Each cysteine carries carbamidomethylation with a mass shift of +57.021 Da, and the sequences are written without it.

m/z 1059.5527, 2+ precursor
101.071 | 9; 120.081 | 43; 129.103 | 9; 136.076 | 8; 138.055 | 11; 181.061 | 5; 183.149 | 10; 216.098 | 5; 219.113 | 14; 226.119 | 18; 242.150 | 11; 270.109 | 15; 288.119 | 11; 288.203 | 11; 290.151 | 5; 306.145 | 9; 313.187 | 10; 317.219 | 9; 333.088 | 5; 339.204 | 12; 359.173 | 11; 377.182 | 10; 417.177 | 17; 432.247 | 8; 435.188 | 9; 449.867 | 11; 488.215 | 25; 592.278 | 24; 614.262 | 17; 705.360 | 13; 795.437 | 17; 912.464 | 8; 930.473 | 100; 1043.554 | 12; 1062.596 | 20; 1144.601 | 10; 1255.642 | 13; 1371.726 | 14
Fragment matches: 317.219 = y3 +GLK, 432.247 = y4 +D, 592.278 = y5 +C, 705.360 = y6 +I, 930.473 = y8 +PQ, 1043.554 = y9 +I, 1144.601 = y10 +T, 1371.726 = y12 +VQ, 288.119 = b3 +ESA, 435.188 = b4 +F, 129.103 = y1-H2O, 912.464 = y8-H2O, 1255.642 = y11-NH3, 270.109 = b3-H2O, 417.177 = b4-H2O, 488.215 = b5-H2O, 219.113 = int(AF), 226.119 = int(PQ), 242.150 = int(LQ), 290.151 = int(AFA), 306.145 = int(SAF), 313.187 = int(ALQ), 333.088 = int(CDG), 339.204 = int(IPQ), 377.182 = int(SAFA), 614.262 = int(PQICD), 101.071 = Imm-Q, 120.081 = Imm-F
Putative IDs:
- ESAFALQVQTIPQICDGLK (prob. 0.99)
Formula: C93H152N24O30S
Calculated monoisotopic mass: 2117.0827 Da
Matched intensity: 81%
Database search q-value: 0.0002
Order not fixed by the main ion series: E1-A3, A5-Q7, V8-Q9, P12-Q13, G17-K19

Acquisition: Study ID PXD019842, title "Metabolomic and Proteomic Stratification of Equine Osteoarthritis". Sample origin: Equus caballus. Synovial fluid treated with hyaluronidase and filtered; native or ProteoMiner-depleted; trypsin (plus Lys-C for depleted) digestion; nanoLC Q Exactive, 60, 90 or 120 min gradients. Experimental condition: material: synovial fluid; extract: ProteoMiner depleted. Digestion protease: trypsin. Spectra were acquired on Q Exactive.